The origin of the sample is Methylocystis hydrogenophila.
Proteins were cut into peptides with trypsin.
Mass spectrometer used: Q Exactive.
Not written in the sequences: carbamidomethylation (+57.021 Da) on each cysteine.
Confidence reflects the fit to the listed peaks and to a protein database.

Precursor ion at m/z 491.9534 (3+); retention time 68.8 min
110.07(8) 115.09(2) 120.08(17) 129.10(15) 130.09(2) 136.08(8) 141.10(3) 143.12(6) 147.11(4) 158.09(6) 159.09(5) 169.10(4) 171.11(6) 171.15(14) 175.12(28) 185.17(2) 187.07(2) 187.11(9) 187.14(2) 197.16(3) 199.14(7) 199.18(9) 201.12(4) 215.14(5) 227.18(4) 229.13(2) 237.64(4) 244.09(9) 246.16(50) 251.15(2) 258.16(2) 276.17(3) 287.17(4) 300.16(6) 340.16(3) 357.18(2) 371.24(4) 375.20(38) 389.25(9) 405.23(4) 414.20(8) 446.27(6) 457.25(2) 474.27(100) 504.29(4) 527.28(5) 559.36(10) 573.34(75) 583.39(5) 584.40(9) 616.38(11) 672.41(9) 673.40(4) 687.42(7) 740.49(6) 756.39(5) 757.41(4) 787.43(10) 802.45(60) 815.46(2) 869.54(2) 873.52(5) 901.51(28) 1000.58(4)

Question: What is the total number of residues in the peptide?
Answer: The peptide has 14 residues.

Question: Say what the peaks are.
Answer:
175.12 → y1 +R
246.16 → y2 +A
375.20 → y3 +E
474.27 → y4 +V
237.64 → y4^2+
573.34 → y5 +V
287.17 → y5^2+
787.43 → y7 +DV
276.17 → b2 +KF
389.25 → b3 +I
446.27 → b4 +G
559.36 → b5 +L
616.38 → b6 +G
687.42 → b7 +A
802.45 → b8 +D
901.51 → b9 +V
1000.58 → b10 +V
158.09 → y1-NH3
229.13 → y2-NH3
457.25 → y4-NH3
258.16 → b2-H2O
371.24 → b3-H2O
873.52 → a9
143.12 → internal IG-CO
171.11 → internal IG
171.15 → internal VV-CO
187.07 → internal AD
199.14 → internal VV
244.09 → internal GAD
300.16 → internal VEA
120.08 → Imm-F

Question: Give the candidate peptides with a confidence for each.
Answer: KFIGLGADVVVEAR, 0.99

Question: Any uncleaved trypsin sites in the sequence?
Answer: The missed-cleavage count is 1, with no cut after K1.